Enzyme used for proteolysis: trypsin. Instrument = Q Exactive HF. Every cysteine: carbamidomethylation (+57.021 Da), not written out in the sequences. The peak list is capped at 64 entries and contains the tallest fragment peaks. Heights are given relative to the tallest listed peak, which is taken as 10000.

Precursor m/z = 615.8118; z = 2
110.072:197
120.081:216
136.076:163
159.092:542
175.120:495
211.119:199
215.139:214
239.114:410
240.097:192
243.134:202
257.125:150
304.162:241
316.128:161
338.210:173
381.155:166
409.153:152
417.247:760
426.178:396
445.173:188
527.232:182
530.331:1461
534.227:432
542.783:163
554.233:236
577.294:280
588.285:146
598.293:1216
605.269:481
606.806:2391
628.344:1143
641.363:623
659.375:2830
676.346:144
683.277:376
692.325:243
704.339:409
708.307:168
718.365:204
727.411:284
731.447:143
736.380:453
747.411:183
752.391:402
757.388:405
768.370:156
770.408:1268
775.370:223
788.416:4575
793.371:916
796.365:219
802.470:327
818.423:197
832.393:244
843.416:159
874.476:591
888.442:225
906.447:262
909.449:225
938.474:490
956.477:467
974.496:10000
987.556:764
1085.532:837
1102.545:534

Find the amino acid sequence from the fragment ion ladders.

Converting the precursor at m/z 615.8118 (2+) to neutral mass gives 1229.609 Da.

y ions in order from the C-terminus, measured from water plus a proton (19.018):
y1 175.120: +156.102 = R
y2 304.162: +129.042 = E
y3 417.247: +113.085 = L/I
y4 530.331: +113.084 = L/I
y5 659.375: +129.044 = E
y6 788.416: +129.041 = E
y7 974.496: +186.080 = W
y8 1102.545: +128.049 = Q
MH+ minus the last y ion: 128.07 = Q

Peptide matched to the spectrum: QQWEELLER, computed mass 1229.604 Da. Caveat: nothing in these steps tells L from I.

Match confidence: 99%
Assigned peaks:
974.496: y7
788.416: y6
659.375: y5
606.806: precursor-H2O++
530.331: y4
770.408: y6-H2O
1085.532: y8-NH3
417.247: y3
641.363: y5-H2O
159.092: W immonium
1102.545: y8
175.120: y1
956.477: y7-H2O
239.114: b2-H2O
426.178: b3-NH3
683.277: b5-H2O
304.162: y2
554.233: b4-H2O
909.449: b7-H2O
796.365: b6-H2O
215.139: int. EL-CO
243.134: int. EL
240.097: b2-NH3
445.173: int. WEE
316.128: int. WE
257.125: b2